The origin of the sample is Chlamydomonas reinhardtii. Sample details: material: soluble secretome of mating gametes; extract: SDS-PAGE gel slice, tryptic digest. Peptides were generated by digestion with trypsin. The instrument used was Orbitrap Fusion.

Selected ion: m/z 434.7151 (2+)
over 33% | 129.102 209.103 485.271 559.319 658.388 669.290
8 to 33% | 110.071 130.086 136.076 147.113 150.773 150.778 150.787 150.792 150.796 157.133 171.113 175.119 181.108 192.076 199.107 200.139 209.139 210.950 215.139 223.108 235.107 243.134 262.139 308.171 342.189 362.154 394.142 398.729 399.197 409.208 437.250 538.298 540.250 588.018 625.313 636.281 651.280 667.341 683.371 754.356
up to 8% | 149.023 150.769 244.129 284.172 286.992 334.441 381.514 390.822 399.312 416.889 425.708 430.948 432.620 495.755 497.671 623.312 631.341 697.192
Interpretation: AKEMFDK
Match confidence: 0.99
PTMs: none; Error: -0.5 ppm; Intensity explained: 31%; Cleavages seen: 6 of 6; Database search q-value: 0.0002; Protein: Malonyl-CoA:ACP transacylase (MAT) domain-containing protein (CHLRE_14g621650v5, A0A2K3CY26); Protein positions: 71-77; Organism: Chlamydomonas reinhardtii; Residues the ladder does not order: none
Peak labels: 129.10 is y1-H2O, 130.09 is y1-NH3, 147.11 is y1, 200.14 is b2, 244.13 is y2-H2O, 262.14 is y2, 394.14 is int(MFD), 399.20 is y6^2, 409.21 is y3, 425.71 is prec-H2O^2, 540.25 is y4, 651.28 is y5-H2O, 669.29 is y5